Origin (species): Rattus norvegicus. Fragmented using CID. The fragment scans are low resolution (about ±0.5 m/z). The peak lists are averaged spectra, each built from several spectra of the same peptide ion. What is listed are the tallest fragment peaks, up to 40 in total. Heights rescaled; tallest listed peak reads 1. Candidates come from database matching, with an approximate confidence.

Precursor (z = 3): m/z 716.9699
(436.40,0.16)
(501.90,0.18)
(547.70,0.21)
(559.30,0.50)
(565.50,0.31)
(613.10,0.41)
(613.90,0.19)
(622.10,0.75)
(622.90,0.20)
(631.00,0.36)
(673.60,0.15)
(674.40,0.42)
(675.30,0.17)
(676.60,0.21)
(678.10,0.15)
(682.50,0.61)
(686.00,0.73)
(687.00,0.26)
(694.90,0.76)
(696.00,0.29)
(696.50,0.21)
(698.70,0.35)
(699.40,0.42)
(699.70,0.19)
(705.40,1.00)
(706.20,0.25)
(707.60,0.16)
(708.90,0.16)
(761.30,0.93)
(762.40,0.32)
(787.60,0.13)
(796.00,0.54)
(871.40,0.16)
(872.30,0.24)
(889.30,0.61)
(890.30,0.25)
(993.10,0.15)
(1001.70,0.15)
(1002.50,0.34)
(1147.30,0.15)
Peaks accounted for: {"559.30": "y5", "674.40": "y6", "761.30": "y7", "889.30": "y8", "1002.50": "y9", "501.90": "y9++", "1147.30": "b10", "631.00": "b11++", "694.90": "b12++", "796.00": "b14++", "871.40": "y8-H2O", "872.30": "y8-NH3", "686.00": "b12-H2O++", "675.30": "y6 isotope", "762.40": "y7 isotope", "890.30": "y8 isotope"}
ID: YEHANDDNTSLQSDPEGEK (90%)
PTMs: none
Molecular formula: C87H129N25O39
Explained intensity: 48%
Cleavages seen: 5 of 18